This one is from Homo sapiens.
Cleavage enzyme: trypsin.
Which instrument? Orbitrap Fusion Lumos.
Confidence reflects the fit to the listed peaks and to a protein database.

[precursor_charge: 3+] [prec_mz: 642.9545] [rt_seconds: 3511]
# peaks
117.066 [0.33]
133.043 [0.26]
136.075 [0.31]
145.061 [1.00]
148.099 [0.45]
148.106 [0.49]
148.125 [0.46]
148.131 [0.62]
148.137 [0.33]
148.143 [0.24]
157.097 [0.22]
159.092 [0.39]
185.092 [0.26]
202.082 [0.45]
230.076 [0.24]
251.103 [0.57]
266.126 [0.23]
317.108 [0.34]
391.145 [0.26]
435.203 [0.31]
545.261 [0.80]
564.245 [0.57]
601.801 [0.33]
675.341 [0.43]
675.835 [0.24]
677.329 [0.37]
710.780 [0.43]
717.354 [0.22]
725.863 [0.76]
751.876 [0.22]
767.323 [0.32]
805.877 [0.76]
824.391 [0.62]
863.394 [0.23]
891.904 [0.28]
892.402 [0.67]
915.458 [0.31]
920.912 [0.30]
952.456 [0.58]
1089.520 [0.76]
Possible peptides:
1. SGGDC[Carbamidomethyl]TFIHQFIEC[Carbamidomethyl]QK [almost certain, 99%]
PTMs: carbamidomethylation on C5 and carbamidomethylation on C14
Mass error: +0.9 ppm
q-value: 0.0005
Species: Homo sapiens
Annotation: a2 = 117.07, immonium C(cam) = 133.04, b2 = 145.06, b3 = 202.08, internal-GGD = 230.08, internal-HQ = 266.13, b4 = 317.11, y3 = 435.20, y8(2+) = 545.26, y4 = 564.25, y9(2+) = 601.80, y10(2+) = 675.34, y5 = 677.33, y11-17(2+) = 717.35, y11(2+) = 725.86, y12(2+) = 805.88, y6 = 824.39, y13(2+) = 863.39, y14(2+) = 891.90, y7 = 952.46, y8 = 1089.52